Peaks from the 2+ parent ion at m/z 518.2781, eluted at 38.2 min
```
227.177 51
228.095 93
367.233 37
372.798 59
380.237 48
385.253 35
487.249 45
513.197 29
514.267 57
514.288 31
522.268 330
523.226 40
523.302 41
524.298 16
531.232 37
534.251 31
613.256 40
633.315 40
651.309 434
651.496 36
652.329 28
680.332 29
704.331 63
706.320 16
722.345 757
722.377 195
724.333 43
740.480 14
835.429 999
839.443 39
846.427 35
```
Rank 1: SLLAEFEAR [99%]
PTMs: none
Calculated mass: 1034.5397 Da
Cleavages seen: 4 of 8
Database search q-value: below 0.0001
Species: Brucella abortus
Neutral mass: 1034.542 Da
Order taken from the database: S1-L2, F6-R9
Fragment annotation:
mz,ion
227.177,int. LL
367.233,b4-H2O+
514.288,b5+
522.268,y4+
651.309,y5+
704.331,y6-H2O+
722.345,y6+
835.429,y7+

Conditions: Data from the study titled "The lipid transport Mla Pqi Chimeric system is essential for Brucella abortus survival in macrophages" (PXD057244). The specimen is from Brucella abortus. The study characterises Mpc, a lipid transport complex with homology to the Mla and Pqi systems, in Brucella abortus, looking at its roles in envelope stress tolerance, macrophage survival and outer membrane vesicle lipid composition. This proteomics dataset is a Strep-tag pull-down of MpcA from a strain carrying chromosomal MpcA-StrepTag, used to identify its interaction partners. Conditions of this sample: material: cell lysate; extract: Strep-tag affinity pull-down of MpcA (MagStrep XT beads). Digestion of the proteins employed trypsin. The instrument used was timsTOF Pro.